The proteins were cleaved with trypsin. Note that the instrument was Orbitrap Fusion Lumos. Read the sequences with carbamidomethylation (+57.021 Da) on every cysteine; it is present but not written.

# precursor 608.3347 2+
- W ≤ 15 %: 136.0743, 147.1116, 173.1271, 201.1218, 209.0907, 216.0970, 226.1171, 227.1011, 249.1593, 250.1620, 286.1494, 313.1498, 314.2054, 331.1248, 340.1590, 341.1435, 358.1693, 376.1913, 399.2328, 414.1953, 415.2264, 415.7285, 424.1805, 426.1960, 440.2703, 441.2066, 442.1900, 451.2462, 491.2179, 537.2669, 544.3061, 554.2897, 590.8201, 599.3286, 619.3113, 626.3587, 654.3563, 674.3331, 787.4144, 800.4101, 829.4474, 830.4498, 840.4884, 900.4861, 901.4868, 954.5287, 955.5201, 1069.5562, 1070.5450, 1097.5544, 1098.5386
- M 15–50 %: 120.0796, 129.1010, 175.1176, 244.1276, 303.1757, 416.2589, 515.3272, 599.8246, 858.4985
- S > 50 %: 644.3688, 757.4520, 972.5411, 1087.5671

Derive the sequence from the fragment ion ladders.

The precursor, m/z 608.3347 with charge state 2+, has neutral mass 1214.655 Da.

Stepping through the y ions from the C-terminus, beginning from water plus a proton (19.018):
y1 175.1176: +156.0998 = R
y? 303.1757: +128.0581 = possibly Q, or A + G (order not shown)
y? 416.2589: +113.0832 = L/I
y? 515.3272: +99.0683 = V
y? 644.3688: +129.0416 = E
y? 757.4520: +113.0832 = L/I
y? 858.4985: +101.0465 = T
y? 972.5411: +114.0426 = N
y? 1087.5671: +115.0260 = D
MH+ minus the last y ion: 128.10 = K

Beginning at a proton (1.007), read the b ions from the N-terminus:
b2 244.1276: +243.1203 = possibly D + K, or G + W, or R + S (order not shown)
b3 358.1693: +114.0417 = N
b? 800.4101: +442.2408 = residues not identified by this step

Reading, N- to C-terminus: KDNTLEVL[gap 128.0581]R (unresolved stretches are given as masses). Any L could be I.

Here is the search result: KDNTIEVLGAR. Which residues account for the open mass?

128.0581: GA, 128.059 by calculation
Calculated mass 1214.662 Da; observed 1214.655 Da.

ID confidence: confident, 99%
Interpreted peaks: 175.1176 (y1), 216.0970 (internal NT), 226.1171 (b2-H2O), 227.1011 (b2-NH3), 244.1276 (b2), 286.1494 (y3-NH3), 303.1757 (y3), 331.1248 (internal DNT), 340.1590 (b3-H2O), 341.1435 (b3-NH3), 358.1693 (b3), 399.2328 (y4-NH3), 416.2589 (y4), 441.2066 (b4-H2O), 442.1900 (b4-NH3), 515.3272 (y5), 554.2897 (b5-H2O), 599.3286 (precursor-H2O++), 599.8246 (precursor-NH3++), 626.3587 (y6-H2O), 644.3688 (y6), 757.4520 (y7), 800.4101 (b7), 840.4884 (y8-H2O), 858.4985 (y8), 954.5287 (y9-H2O), 955.5201 (y9-NH3), 972.5411 (y9), 1069.5562 (y10-H2O), 1070.5450 (y10-NH3), 1087.5671 (y10)